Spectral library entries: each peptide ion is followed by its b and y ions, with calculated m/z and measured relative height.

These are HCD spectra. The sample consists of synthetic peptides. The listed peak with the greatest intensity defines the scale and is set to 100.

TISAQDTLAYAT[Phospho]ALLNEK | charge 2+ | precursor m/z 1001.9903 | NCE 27
147.11 / 14% "y1"; 215.14 / 38% "b2"; 276.16 / 20% "y2"; 302.17 / 25% "b3"; 390.20 / 52% "y3"; 501.27 / 15% "b5"; 503.28 / 53% "y4"; 616.37 / 22% "y5"; 687.40 / 23% "y6"; 868.42 / 23% "y7";
939.45 / 36% "y8"; 1102.52 / 75% "y9"; 1173.56 / 100% "y10"; 1286.64 / 42% "y11"; 1387.69 / 29% "y12"; 1502.71 / 34% "y13"; 1613.78 / 20% "b15"

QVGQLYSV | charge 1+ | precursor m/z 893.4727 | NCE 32
205.12 / 12% "y2"; 228.13 / 24% "b2"; 285.16 / 100% "b3"; 413.21 / 44% "b4"; 481.27 / 24% "y4"; 526.30 / 19% "b5"; 689.36 / 7% "b6"; 776.39 / 6% "b7"

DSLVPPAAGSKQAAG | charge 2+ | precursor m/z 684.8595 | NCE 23
316.15 / 24% "b3"; 415.22 / 21% "b4"; 477.75 / 100% "y11 2+"; 527.29 / 3% "y12 2+"; 611.82 / 2% "b13 2+"; 618.32 / 1% "y7"; 647.34 / 3% "b14 2+"; 689.36 / 1% "y8"; 857.45 / 2% "y10"; 954.50 / 49% "y11"

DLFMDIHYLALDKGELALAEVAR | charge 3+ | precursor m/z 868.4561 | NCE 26
175.12 / 11% "y1"; 229.12 / 89% "b2"; 345.22 / 22% "y3"; 376.19 / 78% "b3"; 545.30 / 56% "y5"; 578.84 / 44% "y11 2+"; 622.25 / 22% "b5"; 636.35 / 11% "y12 2+"; 658.39 / 67% "y6"; 692.89 / 11% "y13 2+";
728.41 / 33% "y14 2+"; 729.43 / 100% "y7"; 735.34 / 11% "b6"; 784.95 / 33% "y15 2+"; 842.51 / 67% "y8"; 866.49 / 67% "y16 2+"; 872.40 / 22% "b7"; 881.43 / 44% "b15 2+"; 935.02 / 100% "y17 2+"; 937.97 / 11% "b16 2+";
971.55 / 33% "y9"; 991.56 / 44% "y18 2+"; 1028.57 / 100% "y10"; 1035.46 / 22% "b8"; 1049.07 / 89% "y19 2+"; 1114.59 / 100% "y20 2+"; 1148.54 / 44% "b9"; 1156.67 / 22% "y11"; 1188.12 / 89% "y21 2+"; 1219.58 / 44% "b10";
1271.70 / 11% "y12"; 1332.67 / 33% "b11"; 1447.69 / 22% "b12"

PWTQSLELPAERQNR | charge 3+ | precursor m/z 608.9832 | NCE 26
284.14 / 23% "b2"; 385.19 / 5% "b3"; 492.27 / 9% "y8 2+"; 556.79 / 5% "y9 2+"; 613.34 / 7% "y10 2+"; 656.85 / 16% "y11 2+"; 720.88 / 16% "y12 2+"; 771.41 / 100% "y13 2+"; 864.44 / 25% "y14 2+"

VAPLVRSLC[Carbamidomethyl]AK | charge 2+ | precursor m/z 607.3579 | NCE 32
147.11 / 5% "y1"; 171.11 / 6% "b2"; 218.15 / 4% "y2"; 378.18 / 3% "y3"; 522.31 / 100% "y9 2+"; 557.82 / 20% "y10 2+"; 578.30 / 1% "y5"; 734.40 / 2% "y6"; 833.47 / 3% "y7"; 836.54 / 1% "b8";
946.55 / 4% "y8"; 996.57 / 2% "b9"; 1043.60 / 18% "y9"; 1067.60 / 2% "b10"; 1114.64 / 1% "y10"

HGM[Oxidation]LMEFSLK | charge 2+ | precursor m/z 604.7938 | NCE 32
147.11 / 100% "y1"; 195.09 / 89% "b2"; 260.20 / 45% "y2"; 293.63 / 6% "b5 2+"; 342.12 / 11% "b3"; 347.23 / 34% "y3"; 358.15 / 4% "b6 2+"; 431.68 / 4% "b7 2+"; 455.21 / 13% "b4"; 475.20 / 8% "b8 2+";
494.30 / 32% "y4"; 507.75 / 6% "y8 2+"; 531.74 / 2% "b9 2+"; 586.25 / 21% "b5"; 623.34 / 13% "y5"; 715.29 / 40% "b6"; 754.38 / 13% "y6"; 862.36 / 17% "b7"; 949.39 / 26% "b8"; 1014.50 / 17% "y8";
1062.47 / 6% "b9"; 1071.52 / 40% "y9"

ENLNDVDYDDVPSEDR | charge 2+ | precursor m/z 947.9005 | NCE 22
175.12 / 2% "y1"; 244.09 / 8% "b2"; 290.15 / 4% "y2"; 357.18 / 5% "b3"; 471.22 / 3% "b4"; 506.22 / 5% "y4"; 586.25 / 8% "b5"; 603.27 / 100% "y5"; 685.32 / 8% "b6"; 702.34 / 10% "y6";
800.34 / 6% "b7"; 817.37 / 7% "y7"; 826.36 / 7% "y14 2+"; 883.38 / 3% "y15 2+"; 932.40 / 16% "y8"; 963.41 / 4% "b8"; 1078.43 / 3% "b9"; 1095.46 / 18% "y9"; 1193.46 / 5% "b10"; 1210.49 / 44% "y10";
1292.53 / 24% "b11"; 1309.55 / 12% "y11"; 1424.58 / 6% "y12"; 1538.62 / 9% "y13"; 1651.71 / 3% "y14"

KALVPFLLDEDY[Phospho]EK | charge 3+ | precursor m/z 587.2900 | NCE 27
147.11 / 3% "y1"; 255.18 / 3% "b5 2+"; 313.22 / 2% "b3"; 328.71 / 3% "b6 2+"; 385.25 / 7% "b7 2+"; 412.29 / 20% "b4"; 439.64 / 6% "y6 2+"; 496.19 / 17% "y7 2+"; 509.34 / 8% "b5"; 519.19 / 7% "y3";
552.73 / 3% "y8 2+"; 634.21 / 22% "y4"; 656.41 / 74% "b6"; 674.79 / 11% "y10 2+"; 763.25 / 17% "y5"; 769.50 / 84% "b7"; 878.28 / 100% "y6"; 882.58 / 5% "b8"; 991.37 / 46% "y7"; 997.61 / 4% "b9";
1104.45 / 7% "y8"